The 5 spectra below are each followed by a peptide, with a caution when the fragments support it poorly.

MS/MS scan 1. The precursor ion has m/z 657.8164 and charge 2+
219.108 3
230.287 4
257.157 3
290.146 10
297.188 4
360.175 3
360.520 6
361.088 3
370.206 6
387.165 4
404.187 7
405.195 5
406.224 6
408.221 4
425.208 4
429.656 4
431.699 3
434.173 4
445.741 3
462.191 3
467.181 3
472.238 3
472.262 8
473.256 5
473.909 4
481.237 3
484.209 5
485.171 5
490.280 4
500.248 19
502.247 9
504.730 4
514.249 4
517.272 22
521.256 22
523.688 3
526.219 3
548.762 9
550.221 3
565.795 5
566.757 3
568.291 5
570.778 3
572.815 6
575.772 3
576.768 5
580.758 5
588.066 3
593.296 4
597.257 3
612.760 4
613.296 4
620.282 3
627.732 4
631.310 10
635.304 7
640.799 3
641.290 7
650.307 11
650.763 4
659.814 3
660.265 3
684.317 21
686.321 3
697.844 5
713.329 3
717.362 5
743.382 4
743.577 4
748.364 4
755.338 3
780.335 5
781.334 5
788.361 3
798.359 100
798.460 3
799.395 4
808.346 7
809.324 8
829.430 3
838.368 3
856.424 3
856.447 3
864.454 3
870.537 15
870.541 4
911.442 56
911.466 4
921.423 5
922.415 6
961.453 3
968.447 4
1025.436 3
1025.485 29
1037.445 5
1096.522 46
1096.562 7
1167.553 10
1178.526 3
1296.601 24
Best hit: FAANINYDTGTK - very strong, 99%
Precursor error: -5.3 ppm; Termini: one end was not made by the enzyme
Annotated peaks:
- 219.108: b2
- 290.146: b3
- 370.206: AANI internal
- 387.165: b4-NH3
- 404.187: b4
- 406.224: y4
- 500.248: b5-NH3
- 504.730: y9-NH3 2+
- 517.272: b5
- 521.256: y5
- 548.762: y10 2+
- 575.772: y11-NH3 2+
- 613.296: b6-H2O
- 631.310: b6
- 684.317: y6
- 780.335: y7-H2O
- 781.334: y7-NH3
- 798.359: y7
- 911.442: y8
- 1025.485: y9
- 1096.522: y10
- 1167.553: y11

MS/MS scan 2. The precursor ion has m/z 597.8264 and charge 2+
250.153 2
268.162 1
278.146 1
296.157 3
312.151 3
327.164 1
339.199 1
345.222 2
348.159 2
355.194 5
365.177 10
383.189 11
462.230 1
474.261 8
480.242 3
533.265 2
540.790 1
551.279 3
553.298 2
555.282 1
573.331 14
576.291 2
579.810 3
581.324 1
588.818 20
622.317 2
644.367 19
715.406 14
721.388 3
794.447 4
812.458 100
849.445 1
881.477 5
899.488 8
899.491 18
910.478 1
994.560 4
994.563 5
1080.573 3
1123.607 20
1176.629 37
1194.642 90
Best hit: AQ(-nh3)LSPAAVEIGR - moderate, 75%
Annotated peaks:
- 268.162: a3
- 278.146: b3-H2O
- 296.157: b3
- 312.151: Q(-nh3)LS internal
- 327.164: SPAA internal
- 339.199: PAAV internal
- 345.222: y3
- 355.194: a4
- 365.177: b4-H2O
- 383.189: b4
- 462.230: b5-H2O
- 474.261: y4
- 480.242: b5
- 533.265: b6-H2O
- 551.279: b6
- 553.298: y11-H2O 2+
- 573.331: y5
- 581.324: PAAVEI internal
- 588.818: precursor-H2O 2+
- 622.317: b7
- 644.367: y6
- 715.406: y7
- 721.388: b8
- 794.447: y8-H2O
- 812.458: y8
- 881.477: y9-H2O
- 899.491: y9
- 994.563: y10-H2O
- 1123.607: y11
- 1194.642: precursor

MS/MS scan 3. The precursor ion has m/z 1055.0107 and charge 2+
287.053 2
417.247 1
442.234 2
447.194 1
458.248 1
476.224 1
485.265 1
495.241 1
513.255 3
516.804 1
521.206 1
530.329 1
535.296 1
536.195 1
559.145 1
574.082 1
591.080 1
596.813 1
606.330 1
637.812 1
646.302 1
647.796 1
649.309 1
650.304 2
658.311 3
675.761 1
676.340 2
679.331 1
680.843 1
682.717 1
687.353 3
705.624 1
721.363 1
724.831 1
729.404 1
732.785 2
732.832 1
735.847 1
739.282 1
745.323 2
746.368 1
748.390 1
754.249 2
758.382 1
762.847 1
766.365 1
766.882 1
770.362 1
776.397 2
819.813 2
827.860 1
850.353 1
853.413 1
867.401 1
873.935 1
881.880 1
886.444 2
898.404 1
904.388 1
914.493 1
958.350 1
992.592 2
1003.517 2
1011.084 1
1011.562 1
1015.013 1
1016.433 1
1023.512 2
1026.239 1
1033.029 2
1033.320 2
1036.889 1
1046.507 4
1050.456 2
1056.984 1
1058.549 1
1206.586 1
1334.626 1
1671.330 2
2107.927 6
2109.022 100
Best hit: GPTSVAYVEVNNNSM(ox)LNVGK - weak, 60%
Annotated peaks:
- 417.247: y4
- 442.234: b5
- 530.329: y5
- 658.311: b7-H2O
- 676.340: b7
- 886.444: b9-H2O
- 1003.517: b10
- 1046.507: precursor-NH3 2+
- 1334.626: y12

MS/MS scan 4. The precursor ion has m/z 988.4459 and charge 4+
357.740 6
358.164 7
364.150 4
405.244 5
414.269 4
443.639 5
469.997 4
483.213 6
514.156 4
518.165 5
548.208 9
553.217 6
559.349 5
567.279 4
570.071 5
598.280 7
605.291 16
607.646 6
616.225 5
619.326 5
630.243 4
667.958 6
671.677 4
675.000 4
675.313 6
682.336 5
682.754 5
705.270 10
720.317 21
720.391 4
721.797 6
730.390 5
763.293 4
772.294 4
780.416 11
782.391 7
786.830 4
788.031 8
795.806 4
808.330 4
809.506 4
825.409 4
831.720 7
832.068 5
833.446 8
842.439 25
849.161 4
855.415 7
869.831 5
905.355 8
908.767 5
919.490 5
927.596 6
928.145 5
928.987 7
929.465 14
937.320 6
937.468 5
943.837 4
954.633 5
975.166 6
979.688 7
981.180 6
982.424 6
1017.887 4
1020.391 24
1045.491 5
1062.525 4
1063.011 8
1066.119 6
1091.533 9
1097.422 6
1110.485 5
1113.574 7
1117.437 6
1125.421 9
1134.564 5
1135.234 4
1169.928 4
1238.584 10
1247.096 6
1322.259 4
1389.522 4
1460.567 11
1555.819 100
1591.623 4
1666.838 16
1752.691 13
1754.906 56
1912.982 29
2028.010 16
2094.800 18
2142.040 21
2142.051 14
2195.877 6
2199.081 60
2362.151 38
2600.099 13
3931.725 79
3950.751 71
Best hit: YGLDGVDFDDEYAEYGNN(deam)GTAQPNDSSFVHLVTALR - moderate, 70%; or YGLDGVDFDDEYAEYGNNGTAQPNDSSFVHLVTALR selected as M+1 - very weak, 15%
Annotated peaks for the leading candidate:
- 364.150: EYA internal
- 559.349: y5
- 605.291: b6
- 619.326: y17 3+
- 720.317: b7
- 809.506: y7
- 833.446: y15-H2O 2+
- 842.439: y15 2+
- 919.490: y17-H2O 2+
- 982.424: b9
- 1062.525: y20-H2O 2+
- 1063.011: y20-NH3 2+
- 1091.533: y21-NH3 2+
- 1097.422: b10
- 1389.522: b12
- 1460.567: b13
- 1555.819: y14
- 1666.838: y15-NH3
- 1752.691: b15
- 1754.906: y16
- 1912.982: y18
- 2028.010: y19
- 2142.051: y20
- 2199.081: y21
- 2362.151: y22
- 3950.751: precursor

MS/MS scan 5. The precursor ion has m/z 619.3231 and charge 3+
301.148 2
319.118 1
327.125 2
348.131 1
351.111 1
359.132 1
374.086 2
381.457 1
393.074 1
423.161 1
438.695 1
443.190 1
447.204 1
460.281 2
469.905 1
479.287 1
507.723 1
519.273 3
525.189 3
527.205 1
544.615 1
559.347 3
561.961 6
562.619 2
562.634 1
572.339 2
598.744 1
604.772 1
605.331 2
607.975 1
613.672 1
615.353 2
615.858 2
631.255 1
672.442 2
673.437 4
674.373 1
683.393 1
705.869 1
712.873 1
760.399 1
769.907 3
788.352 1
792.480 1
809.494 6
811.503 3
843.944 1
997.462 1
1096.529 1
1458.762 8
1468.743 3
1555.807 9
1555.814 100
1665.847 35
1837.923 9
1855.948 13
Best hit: TAQPNDSSFVHLVTALR - strong, 90%
Precursor error: -6.1 ppm; Termini: one end was not made by the enzyme
Annotated peaks:
- 301.148: b3
- 327.125: PND internal
- 460.281: y4
- 519.273: y14 3+
- 559.347: y5
- 561.961: y15 3+
- 615.353: y11 2+
- 615.858: y11 2+ isotope
- 672.442: y6
- 769.907: y14-NH3 2+
- 792.480: y7-NH3
- 809.494: y7
- 1458.762: y13
- 1555.814: y14
- 1665.847: y15-H2O
- 1855.948: precursor

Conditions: Digestion enzyme: trypsin. The mass spectrometer used was timsTOF Pro, with CID as the fragmentation method.